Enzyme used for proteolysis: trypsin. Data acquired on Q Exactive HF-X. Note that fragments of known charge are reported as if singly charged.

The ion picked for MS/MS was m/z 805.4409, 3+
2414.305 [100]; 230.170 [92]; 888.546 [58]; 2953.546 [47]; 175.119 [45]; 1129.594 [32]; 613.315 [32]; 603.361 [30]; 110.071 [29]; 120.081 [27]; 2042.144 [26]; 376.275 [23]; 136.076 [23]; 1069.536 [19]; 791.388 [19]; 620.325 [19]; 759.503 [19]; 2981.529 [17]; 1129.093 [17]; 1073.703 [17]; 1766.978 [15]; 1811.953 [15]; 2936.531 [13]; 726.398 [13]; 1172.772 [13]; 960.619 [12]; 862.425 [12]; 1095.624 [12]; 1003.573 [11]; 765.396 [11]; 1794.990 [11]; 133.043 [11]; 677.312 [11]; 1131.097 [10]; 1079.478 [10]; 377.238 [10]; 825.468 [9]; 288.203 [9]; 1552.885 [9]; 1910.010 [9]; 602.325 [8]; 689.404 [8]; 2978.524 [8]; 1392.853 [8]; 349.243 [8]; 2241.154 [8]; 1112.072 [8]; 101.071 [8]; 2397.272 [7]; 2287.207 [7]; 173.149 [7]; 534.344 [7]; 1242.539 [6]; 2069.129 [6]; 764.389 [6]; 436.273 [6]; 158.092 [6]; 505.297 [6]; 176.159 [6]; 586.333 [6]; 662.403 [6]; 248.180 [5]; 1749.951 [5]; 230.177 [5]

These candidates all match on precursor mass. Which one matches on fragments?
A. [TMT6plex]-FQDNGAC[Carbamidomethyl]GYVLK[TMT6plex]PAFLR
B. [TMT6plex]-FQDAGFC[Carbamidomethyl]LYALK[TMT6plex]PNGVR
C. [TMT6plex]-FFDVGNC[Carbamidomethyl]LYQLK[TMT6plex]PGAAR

Candidate A. The counts of b and y ions that match are 18 for A, 6 for B and 2 for C.

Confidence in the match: firm
Peak labels: precursor (2414.305); tag ion (230.170); y1 (175.119); y5 (603.361); imm. F (120.081); imm. Y (136.076); b5 (791.388); b3 (620.325); y7 (1073.703); b12 (1811.953); y8 (1172.772); y6 (960.619); b6 (862.425); y14 (1794.990); imm. C(cam) (133.043); b8 (1079.478); b1 (377.238); y2 (288.203); y11 (1552.885); y15 (1910.010); y10 (1392.853); a1 (349.243); imm. Q (101.071); b9 (1242.539); y1-NH3 (158.092); b2 (505.297); y5-NH3 (586.333)